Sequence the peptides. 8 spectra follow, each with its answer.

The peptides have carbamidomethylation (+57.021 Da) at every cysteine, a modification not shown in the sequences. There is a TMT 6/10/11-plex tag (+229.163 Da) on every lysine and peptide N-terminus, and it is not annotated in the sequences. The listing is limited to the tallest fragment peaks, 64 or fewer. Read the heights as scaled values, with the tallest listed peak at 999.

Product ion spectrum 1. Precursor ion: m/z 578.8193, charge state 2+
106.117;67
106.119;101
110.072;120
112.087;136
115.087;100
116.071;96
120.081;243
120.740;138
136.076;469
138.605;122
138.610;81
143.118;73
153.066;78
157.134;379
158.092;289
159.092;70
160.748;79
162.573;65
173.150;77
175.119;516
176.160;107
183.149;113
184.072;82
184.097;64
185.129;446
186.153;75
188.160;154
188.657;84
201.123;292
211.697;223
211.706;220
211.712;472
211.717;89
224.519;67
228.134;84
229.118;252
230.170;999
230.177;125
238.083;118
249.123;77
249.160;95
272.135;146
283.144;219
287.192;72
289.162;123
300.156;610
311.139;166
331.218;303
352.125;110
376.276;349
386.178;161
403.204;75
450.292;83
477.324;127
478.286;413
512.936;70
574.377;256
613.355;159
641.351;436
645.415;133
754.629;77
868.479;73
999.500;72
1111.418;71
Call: TFYLNNR (confidence 99%)
Mods: only the fixed ones
Precursor neutral mass: 1155.624 Da
Peaks accounted for: 112.09 immonium R-17, 120.08 immonium F, 136.08 immonium Y, 158.09 y1-17, 175.12 y1, 230.17 cleaved tag, 272.14 y2-17, 289.16 y2, 331.22 b1, 386.18 y3-17, 403.20 y3, 450.29 a2, 478.29 b2, 613.36 a3, 641.35 b3, 868.48 b5

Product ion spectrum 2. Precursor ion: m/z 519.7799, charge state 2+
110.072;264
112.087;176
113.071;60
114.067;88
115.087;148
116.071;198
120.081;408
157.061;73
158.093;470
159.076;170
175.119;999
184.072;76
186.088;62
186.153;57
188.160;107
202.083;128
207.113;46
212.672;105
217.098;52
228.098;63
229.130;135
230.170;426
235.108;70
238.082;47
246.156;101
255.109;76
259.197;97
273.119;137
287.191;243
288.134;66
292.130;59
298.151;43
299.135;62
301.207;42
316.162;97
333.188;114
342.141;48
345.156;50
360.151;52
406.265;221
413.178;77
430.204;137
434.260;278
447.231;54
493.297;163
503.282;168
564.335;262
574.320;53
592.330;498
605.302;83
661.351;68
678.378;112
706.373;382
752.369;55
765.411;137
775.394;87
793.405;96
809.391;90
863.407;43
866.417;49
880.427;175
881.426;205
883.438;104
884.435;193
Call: GFSANSAR (confidence 99%)
Mods: only the fixed ones
Precursor neutral mass: 1037.545 Da
Peaks accounted for: 112.09 immonium R-17, 120.08 immonium F, 158.09 y1-17, 159.08 internal SA, 175.12 y1, 184.07 internal NS-18, 186.09 internal AN, 202.08 internal NS, 207.11 internal FS-28, 217.10 internal FS-18, 229.13 y2-17, 230.17 cleaved tag, 235.11 internal FS, 246.16 y2, 255.11 internal SAN-18, 259.20 a1, 273.12 internal SAN, 287.19 b1, 316.16 y3-17, 333.19 y3, 360.15 internal SANS, 406.27 a2, 430.20 y4-17, 434.26 b2, 447.23 y4, 493.30 a3, 503.28 b3-18, 564.34 a4, 574.32 b4-18, 592.33 b4, 605.30 y6, 678.38 a5, 706.37 b5, 752.37 y7, 765.41 a6, 775.39 b6-18, 793.41 b6

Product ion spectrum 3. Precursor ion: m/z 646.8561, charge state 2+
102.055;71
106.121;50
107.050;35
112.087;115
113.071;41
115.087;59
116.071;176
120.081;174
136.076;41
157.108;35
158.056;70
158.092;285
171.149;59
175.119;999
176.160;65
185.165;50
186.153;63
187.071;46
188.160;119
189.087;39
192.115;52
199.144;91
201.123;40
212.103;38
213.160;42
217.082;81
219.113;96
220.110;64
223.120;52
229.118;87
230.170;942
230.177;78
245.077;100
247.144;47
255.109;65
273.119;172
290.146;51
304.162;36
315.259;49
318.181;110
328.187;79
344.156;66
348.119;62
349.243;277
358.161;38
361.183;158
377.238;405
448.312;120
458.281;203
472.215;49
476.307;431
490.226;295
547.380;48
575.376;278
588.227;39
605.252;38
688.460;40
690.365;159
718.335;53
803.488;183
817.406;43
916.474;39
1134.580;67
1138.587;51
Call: FVVLDEADR (confidence 99%)
Mods: only the fixed ones
Precursor neutral mass: 1291.698 Da
Peaks accounted for: 102.06 immonium E, 112.09 immonium R-17, 120.08 immonium F, 157.11 y1-18, 158.09 y1-17, 171.15 internal VV-28, 175.12 y1, 185.17 internal VL-28, 187.07 internal AD, 199.14 internal VV, 201.12 internal LD-28, 213.16 internal VL, 217.08 internal DE-28, 229.12 internal LD, 230.17 cleaved tag, 245.08 internal DE, 273.12 y2-17, 290.15 y2, 328.19 internal VLD, 344.16 y3-17, 349.24 a1, 358.16 internal LDE, 361.18 y3, 377.24 b1, 448.31 a2, 472.22 y4-18, 476.31 b2, 490.23 y4, 547.38 a3, 575.38 b3, 588.23 y5-17, 605.25 y5, 688.46 b4, 718.34 y6, 803.49 b5, 817.41 y7, 916.47 y8

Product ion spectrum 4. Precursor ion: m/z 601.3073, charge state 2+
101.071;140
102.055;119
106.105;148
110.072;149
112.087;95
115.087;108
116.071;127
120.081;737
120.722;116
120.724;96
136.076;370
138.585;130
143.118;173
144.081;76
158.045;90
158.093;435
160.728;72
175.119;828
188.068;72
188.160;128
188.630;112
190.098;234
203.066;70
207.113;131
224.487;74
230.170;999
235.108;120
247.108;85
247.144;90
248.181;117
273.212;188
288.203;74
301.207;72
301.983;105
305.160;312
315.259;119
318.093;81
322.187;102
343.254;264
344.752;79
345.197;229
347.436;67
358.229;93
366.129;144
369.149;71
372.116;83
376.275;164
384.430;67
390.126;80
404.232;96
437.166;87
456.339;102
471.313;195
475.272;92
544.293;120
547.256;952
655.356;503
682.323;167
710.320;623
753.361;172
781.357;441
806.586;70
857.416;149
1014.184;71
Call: DSDYAVFR (confidence 99%)
Mods: only the fixed ones
Precursor neutral mass: 1200.600 Da
Peaks accounted for: 112.09 immonium R-17, 120.08 immonium F, 136.08 immonium Y, 158.09 y1-17, 175.12 y1, 203.07 internal SD, 207.11 internal YA-28, 230.17 cleaved tag, 235.11 internal YA, 247.14 internal VF, 305.16 y2-17, 322.19 y2, 345.20 b1, 366.13 internal SDY, 404.23 a2, 437.17 internal SDYA, 547.26 b3, 655.36 y5, 682.32 a4, 710.32 b4, 753.36 y6-17, 781.36 b5, 857.42 y7

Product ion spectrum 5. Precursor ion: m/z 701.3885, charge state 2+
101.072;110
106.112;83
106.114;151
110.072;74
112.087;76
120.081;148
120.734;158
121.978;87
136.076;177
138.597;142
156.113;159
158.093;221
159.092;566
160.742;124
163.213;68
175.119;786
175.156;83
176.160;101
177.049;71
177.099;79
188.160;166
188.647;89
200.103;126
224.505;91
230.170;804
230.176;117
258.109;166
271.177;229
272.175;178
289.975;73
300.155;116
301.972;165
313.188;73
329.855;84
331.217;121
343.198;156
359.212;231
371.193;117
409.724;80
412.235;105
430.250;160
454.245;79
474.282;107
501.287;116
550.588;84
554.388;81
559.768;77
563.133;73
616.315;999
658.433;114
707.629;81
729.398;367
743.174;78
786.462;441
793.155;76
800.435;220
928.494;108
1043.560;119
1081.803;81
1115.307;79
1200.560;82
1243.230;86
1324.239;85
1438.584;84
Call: EAADLAQWIR (confidence 99%)
Mods: only the fixed ones
Precursor neutral mass: 1400.762 Da
Peaks accounted for: 101.07 immonium Q, 112.09 immonium R-17, 158.09 y1-17, 159.09 immonium W, 175.12 y1, 200.10 internal AQ, 230.17 cleaved tag, 258.11 internal AAD, 271.18 y2-17, 300.16 internal ADL, 313.19 internal LAQ, 331.22 a1, 359.21 b1, 371.19 internal AADL, 412.24 b2-18, 430.25 b2, 474.28 y3, 501.29 b3, 616.32 b4, 729.40 b5, 786.46 y6, 800.44 b6, 928.49 b7, 1043.56 y9

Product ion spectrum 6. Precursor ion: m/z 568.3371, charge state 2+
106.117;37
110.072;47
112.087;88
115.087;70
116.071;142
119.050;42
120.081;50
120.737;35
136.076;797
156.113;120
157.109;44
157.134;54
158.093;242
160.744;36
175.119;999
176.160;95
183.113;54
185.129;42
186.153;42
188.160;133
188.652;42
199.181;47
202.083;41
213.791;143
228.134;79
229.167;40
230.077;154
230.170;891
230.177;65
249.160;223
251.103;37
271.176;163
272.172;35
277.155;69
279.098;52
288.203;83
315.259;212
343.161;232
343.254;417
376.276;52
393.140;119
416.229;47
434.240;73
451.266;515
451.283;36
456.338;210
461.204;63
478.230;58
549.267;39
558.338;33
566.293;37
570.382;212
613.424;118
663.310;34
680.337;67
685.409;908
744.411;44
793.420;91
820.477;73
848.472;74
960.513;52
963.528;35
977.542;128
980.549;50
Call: LLNDYLR (confidence 95%)
Mods: only the fixed ones
Precursor neutral mass: 1134.660 Da
Peaks accounted for: 112.09 immonium R-17, 136.08 immonium Y, 157.11 y1-18, 158.09 y1-17, 175.12 y1, 202.08 internal ND-28, 228.13 internal LN, 230.08 internal ND, 230.17 cleaved tag, 249.16 internal YL-28, 251.10 internal DY-28, 271.18 y2-17, 277.16 internal YL, 279.10 internal DY, 288.20 y2, 315.26 a1, 343.16 internal LND, 343.25 b1, 393.14 internal NDY, 434.24 y3-17, 451.27 y3, 456.34 b2, 549.27 y4-17, 566.29 y4, 570.38 b3, 663.31 y5-17, 680.34 y5, 685.41 b4, 793.42 y6, 820.48 a5, 848.47 b5

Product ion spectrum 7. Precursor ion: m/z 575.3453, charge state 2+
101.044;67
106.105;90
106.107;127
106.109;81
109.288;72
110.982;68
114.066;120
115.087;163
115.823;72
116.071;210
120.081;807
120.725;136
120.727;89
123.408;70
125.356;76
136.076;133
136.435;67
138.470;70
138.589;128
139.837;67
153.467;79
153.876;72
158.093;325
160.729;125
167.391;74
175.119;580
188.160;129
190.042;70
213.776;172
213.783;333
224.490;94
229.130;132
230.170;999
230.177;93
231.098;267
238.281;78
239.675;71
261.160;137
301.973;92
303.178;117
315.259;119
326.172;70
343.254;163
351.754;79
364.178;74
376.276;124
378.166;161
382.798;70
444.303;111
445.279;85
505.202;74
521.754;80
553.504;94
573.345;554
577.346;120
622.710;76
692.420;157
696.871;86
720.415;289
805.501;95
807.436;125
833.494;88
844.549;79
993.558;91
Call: LTEFLAAR (confidence 99%)
Mods: only the fixed ones
Precursor neutral mass: 1148.676 Da
Peaks accounted for: 120.08 immonium F, 158.09 y1-17, 175.12 y1, 229.13 y2-17, 230.17 cleaved tag, 315.26 a1, 343.25 b1, 378.17 internal TEF, 444.30 b2, 573.35 b3, 577.35 y5, 692.42 a4, 720.42 b4, 805.50 a5, 807.44 y7, 833.49 b5

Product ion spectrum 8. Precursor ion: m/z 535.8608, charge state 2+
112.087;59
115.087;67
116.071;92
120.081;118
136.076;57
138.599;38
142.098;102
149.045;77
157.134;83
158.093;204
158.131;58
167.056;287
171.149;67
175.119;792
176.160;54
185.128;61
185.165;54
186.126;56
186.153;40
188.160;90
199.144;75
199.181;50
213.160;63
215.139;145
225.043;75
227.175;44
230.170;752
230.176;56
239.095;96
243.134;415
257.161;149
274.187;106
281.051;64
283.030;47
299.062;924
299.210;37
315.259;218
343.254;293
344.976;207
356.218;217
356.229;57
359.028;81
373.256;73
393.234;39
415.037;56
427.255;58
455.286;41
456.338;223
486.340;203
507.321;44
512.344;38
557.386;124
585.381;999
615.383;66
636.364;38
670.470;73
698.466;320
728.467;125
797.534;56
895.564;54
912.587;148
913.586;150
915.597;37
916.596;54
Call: IIEIVVR (confidence 95%)
Mods: only the fixed ones
Precursor neutral mass: 1069.707 Da
Peaks accounted for: 112.09 immonium R-17, 158.09 y1-17, 171.15 internal VV-28, 175.12 y1, 185.17 internal IV-28, 199.14 internal VV, 213.16 internal IV, 215.14 internal IE-28, 230.17 cleaved tag, 243.13 internal IE, 257.16 y2-17, 274.19 y2, 315.26 a1, 343.25 b1, 356.22 internal IEI, 356.23 y3-17, 373.26 y3, 455.29 internal IEIV, 456.34 b2, 486.34 y4, 557.39 a3, 585.38 b3, 615.38 y5, 670.47 a4, 698.47 b4, 728.47 y6, 797.53 b5

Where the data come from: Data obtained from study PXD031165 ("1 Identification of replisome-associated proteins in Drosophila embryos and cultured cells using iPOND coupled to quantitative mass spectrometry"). Species sampled: Drosophila melanogaster. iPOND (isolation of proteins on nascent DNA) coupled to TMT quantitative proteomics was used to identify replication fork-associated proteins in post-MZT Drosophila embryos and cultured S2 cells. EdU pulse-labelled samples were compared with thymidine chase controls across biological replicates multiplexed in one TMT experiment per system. The sample: material: whole embryos; time: 3-5 h after egg laying (post-MZT); extract: iPOND streptavidin pull-down of EdU-labelled nascent chromatin; multiplexed conditions: EdU pulse and thymidine chase replicates. Enzymatic digestion was performed using trypsin. Method used for fragmentation: HCD.